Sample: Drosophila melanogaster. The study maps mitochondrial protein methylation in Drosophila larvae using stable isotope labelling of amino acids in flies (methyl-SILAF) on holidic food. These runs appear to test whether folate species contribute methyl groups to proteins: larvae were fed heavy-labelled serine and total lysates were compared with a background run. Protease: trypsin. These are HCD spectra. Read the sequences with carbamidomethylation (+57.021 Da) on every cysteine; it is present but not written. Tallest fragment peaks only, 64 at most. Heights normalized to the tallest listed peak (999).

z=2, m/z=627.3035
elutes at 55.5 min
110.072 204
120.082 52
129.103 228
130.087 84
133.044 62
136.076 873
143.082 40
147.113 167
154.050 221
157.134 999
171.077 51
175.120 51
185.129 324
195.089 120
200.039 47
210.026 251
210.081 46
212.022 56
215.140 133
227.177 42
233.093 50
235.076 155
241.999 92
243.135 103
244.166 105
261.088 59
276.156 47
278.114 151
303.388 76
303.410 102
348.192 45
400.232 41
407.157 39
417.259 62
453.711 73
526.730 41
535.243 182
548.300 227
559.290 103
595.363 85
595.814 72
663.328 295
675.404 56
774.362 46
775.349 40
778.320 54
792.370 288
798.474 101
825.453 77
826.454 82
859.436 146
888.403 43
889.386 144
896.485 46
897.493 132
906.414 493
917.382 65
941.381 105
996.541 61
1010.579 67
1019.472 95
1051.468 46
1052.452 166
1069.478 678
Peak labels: 157.134 is a2+; 136.076 is imm. Y; 1069.478 is y8+; 906.414 is y7+; 185.129 is b2+; 663.328 is y5+; 792.370 is y6+; 129.103 is y1-H2O+; 548.300 is y4+; 535.243 is y8++; 147.113 is y1+; 1052.452 is y8-NH3+; 278.114 is int. YN; 889.386 is y7-NH3+; 130.087 is y1-NH3+; 453.711 is y7++; 417.259 is y3+; 774.362 is y6-H2O+; 1051.468 is y8-H2O+; 348.192 is b3+; 888.403 is y7-H2O+; 526.730 is y8-NH3++; 400.232 is y3-NH3+; 775.349 is y6-NH3+; 407.157 is int. YNE
Candidate sequences:
  AIYNEDMNRK | 0.99
PTMs: none
Molecular formula: C52H84N16O18S
Mass error: +4.3 ppm
Matched intensity: 62%
Backbone bonds with an ion: 7 of 9
Neutral mass: 1252.592 Da
Order not fixed by the main ion series: A1-I2, N8-R9